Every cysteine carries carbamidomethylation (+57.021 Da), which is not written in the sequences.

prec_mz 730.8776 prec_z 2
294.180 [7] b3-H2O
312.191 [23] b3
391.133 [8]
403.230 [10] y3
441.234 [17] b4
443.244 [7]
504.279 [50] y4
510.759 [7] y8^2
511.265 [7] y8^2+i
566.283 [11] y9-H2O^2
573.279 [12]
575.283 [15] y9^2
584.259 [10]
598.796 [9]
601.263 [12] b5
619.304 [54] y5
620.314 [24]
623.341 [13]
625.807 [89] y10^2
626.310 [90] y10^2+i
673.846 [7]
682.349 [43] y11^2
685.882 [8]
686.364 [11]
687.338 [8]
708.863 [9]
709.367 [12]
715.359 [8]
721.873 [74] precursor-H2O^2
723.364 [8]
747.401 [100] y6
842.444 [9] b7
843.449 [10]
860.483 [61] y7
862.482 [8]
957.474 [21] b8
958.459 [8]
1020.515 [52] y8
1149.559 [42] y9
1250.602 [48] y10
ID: PLTECLKDTVER
Assignment confidence: 99%
Modifications: only the fixed ones
Molecular formula: C61H105N17O22S
Error: +4.5 ppm
Share of listed intensity explained: 82%
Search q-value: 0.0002
Peptide ends: one end was not made by the enzyme
Order not fixed by the main ion series: V10-R12

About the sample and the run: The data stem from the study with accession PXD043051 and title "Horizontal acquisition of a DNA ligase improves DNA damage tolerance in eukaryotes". The sample derives from Adineta vaga. Recorded for this sample: material: whole animal soluble protein extract. The protein sample was treated with trypsin for digestion. Measured on timsTOF Pro.